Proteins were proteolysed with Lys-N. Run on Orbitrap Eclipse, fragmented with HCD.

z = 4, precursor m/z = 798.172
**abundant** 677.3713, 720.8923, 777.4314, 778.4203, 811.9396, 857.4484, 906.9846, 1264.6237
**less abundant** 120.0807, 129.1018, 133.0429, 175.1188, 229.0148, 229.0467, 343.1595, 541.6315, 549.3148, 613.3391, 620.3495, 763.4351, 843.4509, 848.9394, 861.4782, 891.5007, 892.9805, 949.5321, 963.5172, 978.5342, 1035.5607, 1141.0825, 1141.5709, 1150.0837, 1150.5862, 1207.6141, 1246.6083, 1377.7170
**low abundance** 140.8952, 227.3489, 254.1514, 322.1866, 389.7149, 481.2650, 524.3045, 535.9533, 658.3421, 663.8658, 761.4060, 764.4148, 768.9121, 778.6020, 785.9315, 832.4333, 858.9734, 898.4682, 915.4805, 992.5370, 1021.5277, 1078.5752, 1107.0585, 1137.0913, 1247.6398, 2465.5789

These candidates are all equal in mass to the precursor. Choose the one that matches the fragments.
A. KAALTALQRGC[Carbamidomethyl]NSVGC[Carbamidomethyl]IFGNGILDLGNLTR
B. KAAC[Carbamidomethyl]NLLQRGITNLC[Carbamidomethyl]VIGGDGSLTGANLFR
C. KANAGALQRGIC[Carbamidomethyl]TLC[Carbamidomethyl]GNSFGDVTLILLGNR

B. Matched b and y fragment ions: 2 for A, 24 for B and 1 for C.

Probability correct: 99%
Peaks accounted for: F immonium (120.0807) | C(cam) immonium (133.0429) | y(1) (175.1188) | b(3)-NH3 (254.1514) | y(2) (322.1866) | internal IGGD (343.1595) | y(7)++ (389.7149) | y(9)-NH3++ (481.2650) | y(4) (549.3148) | b(11)++ (613.3391) | y(5) (620.3495) | b(6) (658.3421) | b(12)++ (663.8658) | y(6) (677.3713) | b(13)++ (720.8923) | y(7)-NH3 (761.4060) | y(22)+++ (764.4148) | b(14)-NH3++ (768.9121) | b(14)++ (777.4314) | y(7) (778.4203) | b(15)-NH3++ (848.9394) | b(15)++ (857.4484) | y(8) (891.5007) | b(16)-NH3++ (898.4682) | b(16)++ (906.9846) | b(17)++ (963.5172) | y(9) (978.5342) | y(10) (1035.5607) | y(22)-H2O++ (1137.0913) | b(22)-H2O++ (1141.0825) | b(22)-NH3++ (1141.5709) | b(22)++ (1150.0837) | y(11) (1150.5862) | y(12) (1207.6141) | y(13)-H2O (1246.6083) | y(13) (1264.6237) | y(14) (1377.7170)